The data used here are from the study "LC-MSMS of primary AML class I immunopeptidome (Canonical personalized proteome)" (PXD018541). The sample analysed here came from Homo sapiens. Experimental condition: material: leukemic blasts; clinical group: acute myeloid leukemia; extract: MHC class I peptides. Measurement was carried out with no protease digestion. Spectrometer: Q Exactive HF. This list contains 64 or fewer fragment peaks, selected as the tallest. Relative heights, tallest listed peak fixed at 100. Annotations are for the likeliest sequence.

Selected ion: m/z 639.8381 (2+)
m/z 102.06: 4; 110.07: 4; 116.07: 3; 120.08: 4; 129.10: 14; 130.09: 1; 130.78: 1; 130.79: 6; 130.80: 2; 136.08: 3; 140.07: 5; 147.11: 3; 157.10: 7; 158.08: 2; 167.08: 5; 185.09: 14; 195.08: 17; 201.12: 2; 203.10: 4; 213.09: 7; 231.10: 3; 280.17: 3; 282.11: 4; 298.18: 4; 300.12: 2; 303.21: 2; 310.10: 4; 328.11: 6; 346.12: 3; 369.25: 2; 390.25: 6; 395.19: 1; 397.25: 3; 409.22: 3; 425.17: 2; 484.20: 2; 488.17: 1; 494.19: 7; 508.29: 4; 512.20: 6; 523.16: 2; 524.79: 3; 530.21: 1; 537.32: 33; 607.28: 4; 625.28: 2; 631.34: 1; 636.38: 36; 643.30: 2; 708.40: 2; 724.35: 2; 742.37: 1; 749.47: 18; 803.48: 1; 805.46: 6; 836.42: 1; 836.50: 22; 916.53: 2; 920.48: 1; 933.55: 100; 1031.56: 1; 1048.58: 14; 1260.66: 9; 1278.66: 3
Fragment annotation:
933.55	y8
636.38	y5
537.32	y4
836.50	y7
749.47	y6
185.09	int. PS
1048.58	y9
129.10	y1-18
213.09	b2-18
157.10	int. PS-28
390.25	y3
328.11	b3-18
512.20	b5-18
167.08	int. PS-18
203.10	a2
298.18	int. PSL
120.08	immonium F
102.06	a1
282.11	int. DPS-18
346.12	b3
231.10	b2
280.17	int. PSL-18
147.11	y1
524.79	y9^2
397.25	int. PSLV
201.12	int. SL
916.53	y8-17
724.35	b7-18
303.21	y2
300.12	int. DPS
425.17	b4-18
625.28	b6-18
643.30	b6
742.37	b7
130.09	y1-17
530.21	b5
Proposed sequence: ETDPSLVFSRK (0.99)
Theoretical neutral mass: 1277.6616 Da; Species: Homo sapiens; Order taken from the database: E1-T2